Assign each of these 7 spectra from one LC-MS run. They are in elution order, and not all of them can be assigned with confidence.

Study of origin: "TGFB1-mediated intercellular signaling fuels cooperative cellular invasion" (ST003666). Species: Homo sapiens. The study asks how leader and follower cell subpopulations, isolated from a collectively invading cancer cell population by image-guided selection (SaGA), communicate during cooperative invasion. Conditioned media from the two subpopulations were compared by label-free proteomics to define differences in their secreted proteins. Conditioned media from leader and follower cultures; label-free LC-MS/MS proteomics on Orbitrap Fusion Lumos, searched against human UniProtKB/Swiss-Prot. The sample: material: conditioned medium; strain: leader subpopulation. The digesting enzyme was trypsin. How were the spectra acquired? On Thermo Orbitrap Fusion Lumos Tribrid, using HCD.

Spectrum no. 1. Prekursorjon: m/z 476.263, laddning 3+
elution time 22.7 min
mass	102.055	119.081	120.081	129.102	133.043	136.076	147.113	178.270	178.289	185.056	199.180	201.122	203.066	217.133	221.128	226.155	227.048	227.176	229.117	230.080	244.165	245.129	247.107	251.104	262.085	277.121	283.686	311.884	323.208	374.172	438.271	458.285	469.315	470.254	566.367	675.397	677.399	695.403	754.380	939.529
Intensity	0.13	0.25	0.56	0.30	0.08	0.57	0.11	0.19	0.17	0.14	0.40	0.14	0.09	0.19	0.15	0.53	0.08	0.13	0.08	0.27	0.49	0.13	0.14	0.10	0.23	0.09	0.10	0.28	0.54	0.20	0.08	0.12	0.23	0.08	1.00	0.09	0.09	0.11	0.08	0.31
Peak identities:
102.055,imm. E
120.081,imm. F
129.102,y1-18
133.043,imm. C(cam)
147.113,y1
199.180,a2
226.155,y2-18
227.176,b2
244.165,y2
283.686,y5^2
323.208,internal PPK
374.172,internal PFE
469.315,y4
470.254,prec-18^3
566.367,y5
677.399,y6-18
695.403,y6
939.529,y8
Possible identities:
1) ILTC(+57.02)PFEPPKPK	0.99
Theoretical neutral mass: 1425.7690 Da; Order taken from the database: T3-C4, P5-F6, P9-K10

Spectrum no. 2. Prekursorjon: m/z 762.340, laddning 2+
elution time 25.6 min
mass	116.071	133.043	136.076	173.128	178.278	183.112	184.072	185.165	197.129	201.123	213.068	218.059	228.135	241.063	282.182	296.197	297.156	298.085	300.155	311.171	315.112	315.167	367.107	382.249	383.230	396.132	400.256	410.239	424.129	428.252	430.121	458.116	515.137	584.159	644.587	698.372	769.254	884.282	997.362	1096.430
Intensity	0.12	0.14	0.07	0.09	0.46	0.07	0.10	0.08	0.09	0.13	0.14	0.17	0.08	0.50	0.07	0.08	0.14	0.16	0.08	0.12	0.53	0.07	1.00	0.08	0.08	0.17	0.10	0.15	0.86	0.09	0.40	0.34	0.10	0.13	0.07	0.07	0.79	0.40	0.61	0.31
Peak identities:
133.043,imm. C(cam)
228.135,b3
297.156,b4-18
315.167,b4
400.256,a5
410.239,b5-18
428.252,b5
769.254,y6
884.282,y7
997.362,y8
1096.430,y9
Possible identities:
1) AGVSLVLDGC(+57.02)GC(+57.02)C(+57.02)R	0.90
Theoretical neutral mass: 1522.6691 Da; Order taken from the database: A1-V3, G9-R14

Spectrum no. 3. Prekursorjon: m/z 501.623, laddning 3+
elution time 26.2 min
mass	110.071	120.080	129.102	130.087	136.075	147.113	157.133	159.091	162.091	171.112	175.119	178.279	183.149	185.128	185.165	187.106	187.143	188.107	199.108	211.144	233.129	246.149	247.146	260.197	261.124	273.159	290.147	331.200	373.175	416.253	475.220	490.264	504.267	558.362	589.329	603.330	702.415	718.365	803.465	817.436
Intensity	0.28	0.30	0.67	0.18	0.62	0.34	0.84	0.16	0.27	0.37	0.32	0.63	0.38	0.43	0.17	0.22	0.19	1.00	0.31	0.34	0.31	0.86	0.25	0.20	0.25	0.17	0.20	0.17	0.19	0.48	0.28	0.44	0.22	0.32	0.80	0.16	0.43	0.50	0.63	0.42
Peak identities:
129.102,y1-18
130.087,y1-17
136.075,imm. Y
147.113,y1
187.143,y3^2
260.197,y2
558.362,y5
817.436,b7
Possible identities:
1) KIPYVDTQGQLIK	0.80

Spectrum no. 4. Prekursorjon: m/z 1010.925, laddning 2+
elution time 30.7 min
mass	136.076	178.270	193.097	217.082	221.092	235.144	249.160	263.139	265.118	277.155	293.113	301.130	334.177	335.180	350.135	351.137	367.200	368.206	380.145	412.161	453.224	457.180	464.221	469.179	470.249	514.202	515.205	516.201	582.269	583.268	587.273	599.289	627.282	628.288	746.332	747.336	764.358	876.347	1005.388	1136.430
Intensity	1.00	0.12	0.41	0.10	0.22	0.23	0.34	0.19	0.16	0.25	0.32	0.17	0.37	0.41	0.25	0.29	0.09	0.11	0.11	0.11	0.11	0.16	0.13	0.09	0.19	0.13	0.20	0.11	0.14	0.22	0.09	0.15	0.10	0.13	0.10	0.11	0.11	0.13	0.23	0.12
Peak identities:
136.076,imm. Y
301.130,b2
380.145,internal SEY
876.347,b8
1005.388,b9
1136.430,b10
Possible identities:
1) YHTSQSGDEMTSLSEYVS	0.60

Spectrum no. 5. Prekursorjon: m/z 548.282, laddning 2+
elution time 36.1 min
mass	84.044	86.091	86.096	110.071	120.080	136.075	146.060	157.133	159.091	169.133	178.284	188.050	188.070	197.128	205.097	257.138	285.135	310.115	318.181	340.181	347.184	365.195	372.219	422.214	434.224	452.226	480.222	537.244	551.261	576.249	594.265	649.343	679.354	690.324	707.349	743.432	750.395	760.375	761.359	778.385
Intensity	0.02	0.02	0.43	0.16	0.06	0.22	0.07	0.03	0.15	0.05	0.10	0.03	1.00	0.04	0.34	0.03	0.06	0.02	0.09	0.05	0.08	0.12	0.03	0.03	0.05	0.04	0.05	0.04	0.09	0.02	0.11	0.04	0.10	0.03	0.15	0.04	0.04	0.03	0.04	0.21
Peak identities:
86.096,imm. L/I
110.071,imm. H
159.091,imm. W
205.097,y1
310.115,internal HGD
318.181,y2
347.184,b3-18
365.195,b3
422.214,b4
537.244,b5
576.249,b6-18
594.265,b6
679.354,a7
690.324,b7-17
707.349,b7
750.395,a8
760.375,b8-18
761.359,b8-17
778.385,b8
Possible identities:
1) NLHGDGIALW	0.99
Theoretical neutral mass: 1094.5509 Da; Order taken from the database: N1-H3

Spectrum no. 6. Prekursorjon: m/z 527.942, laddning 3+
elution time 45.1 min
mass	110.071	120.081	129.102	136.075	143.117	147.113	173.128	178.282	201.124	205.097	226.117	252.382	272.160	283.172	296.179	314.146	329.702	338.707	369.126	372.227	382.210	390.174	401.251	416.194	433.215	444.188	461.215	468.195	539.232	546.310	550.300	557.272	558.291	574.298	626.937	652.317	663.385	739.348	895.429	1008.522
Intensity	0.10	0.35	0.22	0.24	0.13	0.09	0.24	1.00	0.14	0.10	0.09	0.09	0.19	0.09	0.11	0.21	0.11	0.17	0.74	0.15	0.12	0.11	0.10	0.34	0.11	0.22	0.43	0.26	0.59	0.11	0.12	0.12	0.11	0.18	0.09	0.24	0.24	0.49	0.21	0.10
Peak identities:
120.081,imm. F
129.102,y1-18
147.113,y1
173.128,internal SL-28
201.124,internal SL
205.097,b2
272.160,internal SLA
314.146,internal GANA
369.126,y2
390.174,b4
444.188,b5-17
461.215,b5
468.195,y3
539.232,y4
557.272,b6-17
574.298,b6
652.317,y5
739.348,y6
1008.522,y9
Possible identities:
1) FGANAILGVSLAVC(+119.00)K	0.90
Theoretical neutral mass: 1580.8055 Da; Order taken from the database: F1-G2, A3-N4, L7-V9

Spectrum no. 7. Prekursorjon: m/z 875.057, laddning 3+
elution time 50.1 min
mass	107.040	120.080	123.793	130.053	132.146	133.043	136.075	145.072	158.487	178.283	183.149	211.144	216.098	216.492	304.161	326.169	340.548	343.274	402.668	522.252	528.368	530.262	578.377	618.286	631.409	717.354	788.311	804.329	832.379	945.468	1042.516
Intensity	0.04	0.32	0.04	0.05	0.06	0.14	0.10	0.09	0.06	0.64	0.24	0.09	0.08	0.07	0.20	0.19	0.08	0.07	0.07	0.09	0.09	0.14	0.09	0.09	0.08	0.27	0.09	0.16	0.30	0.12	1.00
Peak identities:
120.080,imm. F
133.043,imm. C(cam)
183.149,internal PI-28
211.144,internal PI
216.098,b2
304.161,y2
530.262,b5
618.286,y5
717.354,y6
804.329,b7
832.379,y7
945.468,y8
1042.516,y9
Possible identities:
1) TNTNVNC(+57.02)PIEC(+57.02)FMPLDVQADRE	0.90
Theoretical neutral mass: 2622.1513 Da; Order taken from the database: T1-N2, T3-V5, N6-C7, P8-M13, Q18-D20, R21-E22